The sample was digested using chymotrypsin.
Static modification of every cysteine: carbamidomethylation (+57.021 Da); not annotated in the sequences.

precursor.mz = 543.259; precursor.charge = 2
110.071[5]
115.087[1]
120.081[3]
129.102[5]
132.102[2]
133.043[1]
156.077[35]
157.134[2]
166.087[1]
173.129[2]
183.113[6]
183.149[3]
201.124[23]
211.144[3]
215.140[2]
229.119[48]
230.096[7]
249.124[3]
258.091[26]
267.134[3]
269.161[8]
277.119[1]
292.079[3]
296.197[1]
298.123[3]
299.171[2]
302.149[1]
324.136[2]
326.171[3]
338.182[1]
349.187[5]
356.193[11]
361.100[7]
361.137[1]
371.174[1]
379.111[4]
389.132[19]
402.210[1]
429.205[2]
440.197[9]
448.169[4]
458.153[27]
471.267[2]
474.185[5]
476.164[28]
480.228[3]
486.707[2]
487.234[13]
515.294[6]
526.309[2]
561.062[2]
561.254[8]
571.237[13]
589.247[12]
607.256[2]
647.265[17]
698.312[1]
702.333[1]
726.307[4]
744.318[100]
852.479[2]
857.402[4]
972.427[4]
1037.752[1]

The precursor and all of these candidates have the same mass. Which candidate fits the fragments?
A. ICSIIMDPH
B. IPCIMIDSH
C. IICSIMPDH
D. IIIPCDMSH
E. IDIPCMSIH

Answer: E (IDIPCMSIH). Matched b and y fragment ions: 2 for A, 4 for B, 2 for C, 2 for D and 11 for E.

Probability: 99%
Identified fragments: 110.071: imm. H | 133.043: imm. C(cam) | 156.077: y1 | 183.149: int. IP-CO | 201.124: a2 | 211.144: int. IP | 229.119: b2 | 230.096: int. PC-CO | 258.091: int. PC | 269.161: y2 | 292.079: int. CM | 324.136: y5(2+) | 326.171: int. DIP | 338.182: y3-H2O | 356.193: y3 | 361.100: int. CMS-H2O | 371.174: int. IPC | 379.111: int. CMS | 389.132: int. PCM | 429.205: y7(2+) | 476.164: int. PCMS | 487.234: y4 | 589.247: int. PCMSI | 647.265: y5 | 726.307: y6-H2O | 744.318: y6 | 857.402: y7 | 972.427: y8